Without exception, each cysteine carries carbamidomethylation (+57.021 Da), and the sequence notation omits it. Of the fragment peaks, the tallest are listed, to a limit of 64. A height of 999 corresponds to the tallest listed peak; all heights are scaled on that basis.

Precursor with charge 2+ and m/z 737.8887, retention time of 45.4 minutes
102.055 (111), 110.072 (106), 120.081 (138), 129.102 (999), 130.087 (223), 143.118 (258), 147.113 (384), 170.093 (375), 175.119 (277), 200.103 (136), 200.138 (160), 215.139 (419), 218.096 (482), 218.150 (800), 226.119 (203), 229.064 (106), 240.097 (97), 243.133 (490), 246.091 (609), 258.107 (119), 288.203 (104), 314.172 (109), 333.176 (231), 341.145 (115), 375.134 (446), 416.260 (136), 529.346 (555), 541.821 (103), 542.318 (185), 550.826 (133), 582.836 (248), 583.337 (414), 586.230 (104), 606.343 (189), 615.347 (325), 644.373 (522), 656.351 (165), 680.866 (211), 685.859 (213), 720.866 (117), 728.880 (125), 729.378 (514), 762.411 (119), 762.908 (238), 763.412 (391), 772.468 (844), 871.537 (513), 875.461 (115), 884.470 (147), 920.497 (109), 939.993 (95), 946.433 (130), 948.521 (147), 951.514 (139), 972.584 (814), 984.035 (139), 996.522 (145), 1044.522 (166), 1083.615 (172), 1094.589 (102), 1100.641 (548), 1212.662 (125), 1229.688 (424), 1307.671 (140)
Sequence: NMEQTVKDLQLR (confidence 0.99)
Explained intensity: 50%
Cleavages seen: 11 of 11
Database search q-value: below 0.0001
Source protein: Myosin-2 (Myh2, G3UW82)
Location: 1792-1803
Organism: Mus musculus
Fragment assignments: y1 = 175.119, y2 = 288.203, y3 = 416.260, y4 = 529.346, y5 = 644.373, y6 = 772.468, y7 = 871.537, y8 = 972.584, y9 = 1100.641, y9^2 = 550.826, y10 = 1229.688, y10^2 = 615.347, y11^2 = 680.866, b2 = 246.091, b3 = 375.134, b8 = 946.433, y9-17 = 1083.615, y9-18^2 = 541.821, y10-17 = 1212.662, y10-18^2 = 606.343, b2-17 = 229.064, b5-18 = 586.230, a2 = 218.096, prec-18^2 = 728.880, prec-17^2 = 729.378, internal EQ-18 = 240.097, internal EQ = 258.107, Imm-E = 102.055

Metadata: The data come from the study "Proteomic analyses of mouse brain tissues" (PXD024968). The origin of the sample is Mus musculus. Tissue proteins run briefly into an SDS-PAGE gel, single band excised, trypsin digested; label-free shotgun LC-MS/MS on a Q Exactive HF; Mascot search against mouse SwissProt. The digest was prepared with trypsin. Precursors were fragmented using HCD; instrument: Q Exactive HF.